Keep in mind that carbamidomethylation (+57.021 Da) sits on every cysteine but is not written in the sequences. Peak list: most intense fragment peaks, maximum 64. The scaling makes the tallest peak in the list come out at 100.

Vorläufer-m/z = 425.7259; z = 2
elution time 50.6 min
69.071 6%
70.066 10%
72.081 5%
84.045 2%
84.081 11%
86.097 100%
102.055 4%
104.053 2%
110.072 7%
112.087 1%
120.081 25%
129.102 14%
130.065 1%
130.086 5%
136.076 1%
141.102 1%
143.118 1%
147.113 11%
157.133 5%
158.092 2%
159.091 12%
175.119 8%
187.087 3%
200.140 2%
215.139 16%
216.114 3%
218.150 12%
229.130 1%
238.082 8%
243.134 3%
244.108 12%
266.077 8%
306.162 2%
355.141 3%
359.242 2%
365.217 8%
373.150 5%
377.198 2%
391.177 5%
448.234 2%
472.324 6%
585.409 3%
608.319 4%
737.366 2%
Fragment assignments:
Imm-E-18	84.045
Imm-K-17	84.081
Imm-L/I	86.097
Imm-E	102.055
Imm-F	120.081
y1-18	129.102
y1-17	130.086
y1	147.113
Imm-W	159.091
y2-18	200.140
a2	215.139
int. GW-28	216.114
y2	218.150
b2	243.134
int. GW	244.108
int. EGW-18	355.141
y3	365.217
int. EGW	373.150
int. GWF	391.177
y5	608.319
y6	737.366
Rank 1: IEGWFAK
Estimated confidence: 98%
Also possible: none
Modifications: none
Elemental formula: C42H59N9O10
Explained intensity: 75%
Bond coverage: 5 of 6
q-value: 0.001
Observed mass: 849.437 Da
Stretches of unproven order: G3-W4

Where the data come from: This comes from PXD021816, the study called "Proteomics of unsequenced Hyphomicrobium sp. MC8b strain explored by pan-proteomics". Sample: Hyphomicrobium sp. MC8b. Conditions of this sample: strain: MC8b; material: cells; medium: mineral minimal medium; time: exponential phase; genome: PRJEB40967. The digestion used trypsin. What were the spectra measured on? Q Exactive HF.